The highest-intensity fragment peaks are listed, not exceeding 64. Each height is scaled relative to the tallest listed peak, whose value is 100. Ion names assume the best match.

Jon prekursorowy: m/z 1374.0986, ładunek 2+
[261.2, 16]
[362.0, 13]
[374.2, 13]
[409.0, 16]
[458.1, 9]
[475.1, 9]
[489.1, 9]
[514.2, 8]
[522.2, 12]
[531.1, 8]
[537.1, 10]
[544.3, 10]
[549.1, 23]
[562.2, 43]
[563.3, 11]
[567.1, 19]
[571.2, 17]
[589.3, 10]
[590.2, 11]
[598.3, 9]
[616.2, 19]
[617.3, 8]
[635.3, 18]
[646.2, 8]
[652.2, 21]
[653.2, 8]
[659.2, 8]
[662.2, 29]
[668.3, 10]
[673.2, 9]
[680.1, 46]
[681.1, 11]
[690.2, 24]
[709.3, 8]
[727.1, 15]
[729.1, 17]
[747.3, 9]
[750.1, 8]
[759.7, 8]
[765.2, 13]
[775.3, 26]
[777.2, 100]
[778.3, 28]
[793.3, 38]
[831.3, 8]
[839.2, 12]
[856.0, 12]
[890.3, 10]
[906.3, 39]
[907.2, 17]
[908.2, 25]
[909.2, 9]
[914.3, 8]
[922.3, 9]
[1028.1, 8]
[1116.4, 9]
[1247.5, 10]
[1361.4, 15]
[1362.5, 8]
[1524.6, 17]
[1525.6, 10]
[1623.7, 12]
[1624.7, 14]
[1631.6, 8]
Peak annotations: y2 at 261.2 | y5 at 562.2 | y6 at 690.2 | y7 at 777.2 | y8 at 906.3 | y10 at 1116.4 | y11 at 1247.5 | y12 at 1361.4 | y13 at 1524.6 | y14 at 1623.7 | b5 at 567.1 | b6 at 680.1 | b7 at 793.3 | b8 at 908.2 | b14 at 1631.6 | y6-NH3 at 673.2 | b5-H2O at 549.1 | b6-H2O at 662.2 | b7-H2O at 775.3 | b8-H2O at 890.3 | a6 at 652.2 | a7 at 765.2 | y5 isotope at 563.3 | b6 isotope at 681.1 | y7 isotope at 778.3 | y8 isotope at 907.2 | b8 isotope at 909.2 | y12 isotope at 1362.5 | y13 isotope at 1525.6 | y14 isotope at 1624.7
Top hit: SAC[+57.0215]TM[+15.9949]LLDSEVYNMPLESQGDENK 99%
Chemical formula: C112H179N29O45S3
Theoretical neutral mass: 2746.1772 Da
Explained intensity: 65%
Bonds covered: 14 of 23
Protein match: Ankyrin repeat domain-containing protein 11 (Ankrd11, E9Q4F7)
Position in protein: 2533-2556
Observed mass: 2746.183 Da
Stretches of unproven order: S1-M5, S9-E10, P15-L16, G20-E22, N23-K24

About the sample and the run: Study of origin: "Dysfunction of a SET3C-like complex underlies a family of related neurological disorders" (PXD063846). The sample was sourced from Mus musculus. The sample: material: cells; treatment: bait: wild-type EGFP-ANKRD11. Protein digestion was performed with trypsin. Fragmentation was carried out by HCD. Fragment m/z values are accurate only to about 0.5.